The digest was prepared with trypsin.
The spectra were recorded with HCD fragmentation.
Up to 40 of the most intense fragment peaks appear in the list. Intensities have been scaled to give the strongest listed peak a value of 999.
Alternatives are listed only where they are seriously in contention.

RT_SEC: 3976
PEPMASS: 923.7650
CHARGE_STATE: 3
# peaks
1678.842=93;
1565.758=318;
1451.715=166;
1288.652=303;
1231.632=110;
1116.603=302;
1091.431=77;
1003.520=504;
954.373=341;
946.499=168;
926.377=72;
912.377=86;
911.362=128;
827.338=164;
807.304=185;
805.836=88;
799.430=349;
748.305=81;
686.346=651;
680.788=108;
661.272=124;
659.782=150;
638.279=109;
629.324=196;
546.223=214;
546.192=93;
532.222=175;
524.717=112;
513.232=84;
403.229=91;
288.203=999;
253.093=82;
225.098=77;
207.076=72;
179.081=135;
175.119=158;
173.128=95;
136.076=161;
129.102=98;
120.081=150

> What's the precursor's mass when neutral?
A neutral mass of 2768.273 Da follows from (m/z − 1.00728) × 3.

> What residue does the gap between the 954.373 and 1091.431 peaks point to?
Gap 137.058: histidine (H), residue mass 137.059.

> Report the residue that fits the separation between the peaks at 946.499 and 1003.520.
The observed gap, 57.021, agrees with the residue mass of glycine (G), 57.021.

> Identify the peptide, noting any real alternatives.
[Carbamyl]-YSHDFNFHINYGDLGFLGPEDLR (confidence 99%)

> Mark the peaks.
Imm-F at 120.081; Imm-Y at 136.076; y1 at 175.119; a1 at 179.081; b1 at 207.076; int(SH) at 225.098; int(HD) at 253.093; y2 at 288.203; y3 at 403.229; b4 at 546.192; b8^2 at 546.223; y5 at 629.324; b10^2 at 659.782; y6 at 686.346; y7 at 799.430; b6 at 807.304; b13^2 at 827.338; a7 at 926.377; y8 at 946.499; b7 at 954.373; y9 at 1003.520; b8 at 1091.431; y10 at 1116.603; y11 at 1231.632; y12 at 1288.652; y13 at 1451.715; y14 at 1565.758; y15 at 1678.842